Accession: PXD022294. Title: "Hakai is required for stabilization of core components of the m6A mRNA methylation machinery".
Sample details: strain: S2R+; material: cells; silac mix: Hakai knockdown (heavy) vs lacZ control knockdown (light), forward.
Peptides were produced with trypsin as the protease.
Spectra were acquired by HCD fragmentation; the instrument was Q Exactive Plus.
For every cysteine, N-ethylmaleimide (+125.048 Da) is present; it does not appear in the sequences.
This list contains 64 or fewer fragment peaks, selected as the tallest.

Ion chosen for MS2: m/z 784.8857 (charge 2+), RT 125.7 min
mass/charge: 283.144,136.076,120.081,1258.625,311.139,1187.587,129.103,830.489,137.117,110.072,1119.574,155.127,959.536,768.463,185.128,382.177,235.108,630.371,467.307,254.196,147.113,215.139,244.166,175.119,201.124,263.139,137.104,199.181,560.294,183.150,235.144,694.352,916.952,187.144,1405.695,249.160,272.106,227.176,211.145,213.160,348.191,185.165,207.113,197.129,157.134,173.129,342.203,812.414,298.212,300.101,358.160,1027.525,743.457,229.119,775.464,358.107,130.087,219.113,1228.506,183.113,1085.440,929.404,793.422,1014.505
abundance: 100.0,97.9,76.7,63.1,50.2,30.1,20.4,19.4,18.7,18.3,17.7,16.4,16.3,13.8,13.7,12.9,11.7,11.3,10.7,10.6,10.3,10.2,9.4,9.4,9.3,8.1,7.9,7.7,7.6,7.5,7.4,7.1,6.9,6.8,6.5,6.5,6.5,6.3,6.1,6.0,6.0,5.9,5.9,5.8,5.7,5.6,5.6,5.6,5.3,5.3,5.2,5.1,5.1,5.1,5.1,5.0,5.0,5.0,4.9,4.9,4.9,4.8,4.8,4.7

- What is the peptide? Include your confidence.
  YFACESLYNVVK[Label:13C(6)15N(2)]
Confidence: firm, 99%

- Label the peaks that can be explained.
  283.144 is a2, 136.076 is immonium Y, 120.081 is immonium F, 1258.625 is y10, 311.139 is b2, 1187.587 is y9, 830.489 is y7, 137.117 is y1-H2O, 155.127 is y1, 959.536 is y8, 382.177 is b3, 630.371 is y5, 467.307 is y4, 254.196 is y2, 201.124 is int SL, 694.352 is y11-H2O 2+, 1405.695 is y11, 272.106 is int AC-CO, 173.129 is int SL-CO, 300.101 is int AC, 743.457 is y6, 358.107 is int CE, 219.113 is int FA, 183.113 is int SL-H2O

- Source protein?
  Protein VAC14 homolog (CG5608, Q8T989), residues 109 to 120; it is shared, with other genes numbering 1.

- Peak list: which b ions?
  b2 and b3.

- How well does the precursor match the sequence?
  From the calculated m/z, 784.8809, an error of +6.1 ppm follows.

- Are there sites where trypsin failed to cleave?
  No, none.